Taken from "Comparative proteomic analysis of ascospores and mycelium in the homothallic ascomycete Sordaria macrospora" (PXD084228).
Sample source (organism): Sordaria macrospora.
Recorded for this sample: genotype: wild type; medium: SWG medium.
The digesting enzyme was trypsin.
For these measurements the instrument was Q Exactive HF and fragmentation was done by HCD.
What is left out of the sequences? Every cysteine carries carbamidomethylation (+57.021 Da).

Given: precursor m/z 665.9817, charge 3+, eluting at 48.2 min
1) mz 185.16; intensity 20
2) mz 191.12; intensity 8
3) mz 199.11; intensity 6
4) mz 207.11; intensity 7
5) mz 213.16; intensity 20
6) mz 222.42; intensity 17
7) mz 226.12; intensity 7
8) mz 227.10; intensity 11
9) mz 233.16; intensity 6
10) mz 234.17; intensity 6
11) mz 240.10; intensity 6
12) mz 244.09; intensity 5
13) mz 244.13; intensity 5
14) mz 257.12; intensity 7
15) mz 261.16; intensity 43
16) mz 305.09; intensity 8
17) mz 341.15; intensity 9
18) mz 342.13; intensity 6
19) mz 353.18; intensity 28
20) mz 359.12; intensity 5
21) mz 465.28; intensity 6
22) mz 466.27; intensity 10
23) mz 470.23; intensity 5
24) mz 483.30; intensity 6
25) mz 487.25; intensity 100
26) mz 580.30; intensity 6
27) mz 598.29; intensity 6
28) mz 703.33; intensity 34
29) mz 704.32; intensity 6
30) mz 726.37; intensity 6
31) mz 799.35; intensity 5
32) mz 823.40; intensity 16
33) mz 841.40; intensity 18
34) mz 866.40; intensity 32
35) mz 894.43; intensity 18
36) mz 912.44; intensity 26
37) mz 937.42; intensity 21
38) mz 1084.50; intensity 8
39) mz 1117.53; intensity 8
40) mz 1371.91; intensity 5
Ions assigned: y2 (261.16), y4 (487.25), y4++ (244.13), y6 (703.33), y7 (866.40), y8 (937.42), y9 (1084.50), b2 (257.12), b4 (483.30), b7 (726.37), b8 (841.40), b9 (912.44), y4-NH3 (470.23), y5-H2O (598.29), b2-NH3 (240.10), b3-NH3 (353.18), b4-H2O (465.28), b4-NH3 (466.27), b5-H2O (580.30), b8-H2O (823.40), b9-H2O (894.43), internal-EP-CO (199.11), internal-EP (227.10), internal-EN (244.09), internal-PEN (341.15)
Rank 1: QQLIDAGDAFAYSEPENK [very high]
Modified residues: none
Elemental formula: C87H130N22O32
Intensity explained: 77%
Bonds covered: 10 of 17
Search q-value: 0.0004
From protein: leucine--tRNA ligase (SMACR_08166, A0A8S8ZKG9)
Position in protein: 533-550
Taxon: Sordaria macrospora
Order taken from the database: D5-G7, S13-E14, P15-E16, N17-K18